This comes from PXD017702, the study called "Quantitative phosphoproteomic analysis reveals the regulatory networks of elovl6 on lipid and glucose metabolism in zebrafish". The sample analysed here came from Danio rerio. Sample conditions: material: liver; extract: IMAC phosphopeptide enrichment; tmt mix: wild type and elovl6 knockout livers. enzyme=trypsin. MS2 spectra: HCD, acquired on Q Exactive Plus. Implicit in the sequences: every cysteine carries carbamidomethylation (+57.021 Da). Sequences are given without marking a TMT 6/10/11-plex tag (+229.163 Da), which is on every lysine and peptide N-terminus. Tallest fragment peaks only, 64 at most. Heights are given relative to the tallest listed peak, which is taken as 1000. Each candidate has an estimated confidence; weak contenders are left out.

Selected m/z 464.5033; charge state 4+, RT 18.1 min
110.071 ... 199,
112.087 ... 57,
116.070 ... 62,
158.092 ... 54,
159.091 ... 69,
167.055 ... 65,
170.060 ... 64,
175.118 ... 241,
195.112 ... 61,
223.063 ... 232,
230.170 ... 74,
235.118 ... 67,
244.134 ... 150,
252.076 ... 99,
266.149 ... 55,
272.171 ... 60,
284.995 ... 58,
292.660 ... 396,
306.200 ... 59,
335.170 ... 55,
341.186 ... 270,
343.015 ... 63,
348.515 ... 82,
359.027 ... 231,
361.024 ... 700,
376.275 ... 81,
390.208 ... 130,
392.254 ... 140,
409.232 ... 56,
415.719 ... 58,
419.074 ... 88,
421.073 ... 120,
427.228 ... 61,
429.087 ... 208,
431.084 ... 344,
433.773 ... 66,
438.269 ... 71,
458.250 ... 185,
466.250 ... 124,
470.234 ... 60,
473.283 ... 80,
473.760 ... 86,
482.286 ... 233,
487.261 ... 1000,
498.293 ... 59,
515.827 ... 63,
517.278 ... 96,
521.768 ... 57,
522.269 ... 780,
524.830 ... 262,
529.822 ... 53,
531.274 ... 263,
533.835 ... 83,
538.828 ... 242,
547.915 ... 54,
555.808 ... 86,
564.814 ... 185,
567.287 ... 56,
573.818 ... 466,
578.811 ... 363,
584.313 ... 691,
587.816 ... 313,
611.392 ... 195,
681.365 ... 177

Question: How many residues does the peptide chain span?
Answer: The peptide is 15 residues long.

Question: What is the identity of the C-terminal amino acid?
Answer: Arginine, written R.

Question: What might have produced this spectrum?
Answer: RRS(+79.97)PPASLPPPAGSR (very strong)

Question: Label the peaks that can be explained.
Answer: 112.087 is imm. R-17; 158.092 is y1-17; 175.118 is y1; 195.112 is internal PP; 230.170 is tag ion; 244.134 is y5^2+; 266.149 is internal PPA; 292.660 is y6^2+; 306.200 is b3-98^2+; 341.186 is y7^2+; 390.208 is y4; 470.234 is y5-17; 482.286 is b7-98^2+; 487.261 is y5; 522.269 is b7-18^2+; 531.274 is b7^2+; 538.828 is b8-98^2+; 564.814 is y12-18^2+; 567.287 is y6-17; 573.818 is y12^2+; 578.811 is b8-18^2+; 584.313 is y6; 587.816 is b8^2+; 611.392 is b3-98; 681.365 is y7